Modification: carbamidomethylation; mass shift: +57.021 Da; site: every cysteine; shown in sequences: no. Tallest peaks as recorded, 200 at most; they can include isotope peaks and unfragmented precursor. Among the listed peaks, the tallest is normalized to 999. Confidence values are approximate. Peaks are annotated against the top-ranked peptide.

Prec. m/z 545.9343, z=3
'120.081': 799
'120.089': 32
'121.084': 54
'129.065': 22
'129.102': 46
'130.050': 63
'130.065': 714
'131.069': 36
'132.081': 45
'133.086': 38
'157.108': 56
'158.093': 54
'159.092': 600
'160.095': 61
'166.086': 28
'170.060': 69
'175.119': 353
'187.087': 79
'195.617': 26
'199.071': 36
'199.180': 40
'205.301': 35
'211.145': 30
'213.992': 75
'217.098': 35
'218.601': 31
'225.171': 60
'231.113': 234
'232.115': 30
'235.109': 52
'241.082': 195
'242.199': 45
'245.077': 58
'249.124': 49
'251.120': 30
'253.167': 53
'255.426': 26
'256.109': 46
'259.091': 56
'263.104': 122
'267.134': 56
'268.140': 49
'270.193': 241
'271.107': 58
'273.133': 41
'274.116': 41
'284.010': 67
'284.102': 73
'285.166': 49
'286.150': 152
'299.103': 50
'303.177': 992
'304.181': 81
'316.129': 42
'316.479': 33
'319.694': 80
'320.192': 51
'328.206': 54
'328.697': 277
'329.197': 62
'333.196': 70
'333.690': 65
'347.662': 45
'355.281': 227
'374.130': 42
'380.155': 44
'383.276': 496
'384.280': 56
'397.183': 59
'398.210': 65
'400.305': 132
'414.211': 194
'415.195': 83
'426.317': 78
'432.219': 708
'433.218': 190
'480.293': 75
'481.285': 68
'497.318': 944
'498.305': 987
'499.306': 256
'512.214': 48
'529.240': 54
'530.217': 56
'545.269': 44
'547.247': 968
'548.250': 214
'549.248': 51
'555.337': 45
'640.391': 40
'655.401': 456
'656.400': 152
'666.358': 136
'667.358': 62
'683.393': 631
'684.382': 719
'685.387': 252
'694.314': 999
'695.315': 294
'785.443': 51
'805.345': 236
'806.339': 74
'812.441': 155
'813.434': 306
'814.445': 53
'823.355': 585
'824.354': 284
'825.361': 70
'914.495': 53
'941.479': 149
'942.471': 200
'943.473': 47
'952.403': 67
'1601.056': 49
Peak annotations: y(1) +R at 175.119, y(2) +Q at 303.177, y(3) +E at 432.219, y(5) +FD at 694.314, y(5)^2+ at 347.662, y(6) +E at 823.355, y(7) +E at 952.403, b(2) +RL at 270.193, b(3) +L at 383.276, b(4) +N at 497.318, b(5) +W at 683.393, b(6) +E at 812.441, b(7) +E at 941.479, y(1)-H2O at 157.108, y(1)-NH3 at 158.093, y(2)-H2O at 285.166, y(2)-NH3 at 286.150, y(3)-H2O at 414.211, y(3)-NH3 at 415.195, y(4)-H2O at 529.240, y(4)-NH3 at 530.217, y(6)-H2O at 805.345, b(2)-NH3 at 253.167, b(4)-NH3 at 480.293, b(5)-H2O^2+ at 333.196, b(5)-NH3^2+ at 333.690, b(6)-NH3^2+ at 398.210, a(2) at 242.199, a(3) at 355.281, a(5) at 655.401, int FD-CO at 235.109, int EE-H2O at 241.082, int DE at 245.077, int EE at 259.091, int FD at 263.104, int WE at 316.129, imm. F at 120.081, imm. W at 159.092, imm. F isotope at 121.084, imm. W isotope at 160.095, y(2) isotope at 304.181, b(3) isotope at 384.280, y(3) isotope at 433.218, a(5) isotope at 656.400, y(5) isotope at 695.315, y(6) isotope at 824.354, y(6) 2nd isotope at 825.361
ID: RLLNWEEFDEQR picked at isotope +1, probability 0.90
Modifications: none | Molecular formula: C72H107N21O23 | Intensity explained: 59% | Bonds covered: 9 of 11 | From protein: Uncharacterized protein C8orf74 (C8orf74, Q6P047) | Location: 26-37 | Observed mass: 1634.781 Da (M+1 peak) | Stretches of unproven order: R1-L2, F8-D9

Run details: The sample analysed here came from Homo sapiens. Peptides were generated by digestion with trypsin. The technique used to fragment the peptides was HCD.